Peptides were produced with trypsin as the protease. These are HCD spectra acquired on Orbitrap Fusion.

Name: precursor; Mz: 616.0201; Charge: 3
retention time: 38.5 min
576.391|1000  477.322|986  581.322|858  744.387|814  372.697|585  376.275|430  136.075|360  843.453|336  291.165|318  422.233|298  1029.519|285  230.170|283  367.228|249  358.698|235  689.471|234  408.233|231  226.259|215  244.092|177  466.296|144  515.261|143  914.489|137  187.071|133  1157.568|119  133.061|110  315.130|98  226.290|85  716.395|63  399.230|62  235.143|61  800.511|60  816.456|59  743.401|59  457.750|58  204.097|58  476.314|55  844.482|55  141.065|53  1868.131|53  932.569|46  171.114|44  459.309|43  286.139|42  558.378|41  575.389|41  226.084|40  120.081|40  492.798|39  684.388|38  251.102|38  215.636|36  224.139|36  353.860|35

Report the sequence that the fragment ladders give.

Neutral precursor mass: 1845.038 Da, from m/z 616.0201 at charge 3+.

y series, read from the C-terminus, beginning at water plus a proton (19.018):
y1 376.275: +357.257 = K(+229.16)
y2 477.322: +101.047 = T
y3 576.391: +99.069 = V
y4 689.471: +113.080 = L/I
Delta mass, final y ion to intact peptide (MH+): 1156.57 = a stretch of undetermined residues

b-ion ladder, read starting at the N-terminus, from a single proton (1.007):
b1 367.228: +366.221 = H with the terminal +229.16
b2 466.296: +99.068 = V
b3 581.322: +115.026 = D
b4 744.387: +163.065 = Y
b5 843.453: +99.066 = V
b6 914.489: +71.036 = A
b7 1029.519: +115.030 = D
b8 1157.568: +128.049 = Q

(tmt)-HVDYVADQIVTK(tmt) matches; calculated mass 1845.040 Da. The mass differences alone cannot distinguish L from I.

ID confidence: 0.99
What each peak is: {"136.08": "immonium Y", "171.11": "int(VA)", "187.07": "int(AD)", "230.17": "tag ion", "244.09": "int(DQ)", "286.14": "int(VAD)", "291.17": "b(3)(2+)", "315.13": "int(ADQ)", "367.23": "b(1)", "372.70": "b(4)(2+)", "376.28": "y(1)", "422.23": "b(5)(2+)", "457.75": "b(6)(2+)", "459.31": "y(2)-H2O", "466.30": "b(2)", "477.32": "y(2)", "515.26": "b(7)(2+)", "558.38": "y(3)-H2O", "576.39": "y(3)", "581.32": "b(3)", "689.47": "y(4)", "716.40": "a(4)", "744.39": "b(4)", "800.51": "y(5)-NH3", "843.45": "b(5)", "914.49": "b(6)", "1029.52": "b(7)", "1157.57": "b(8)"}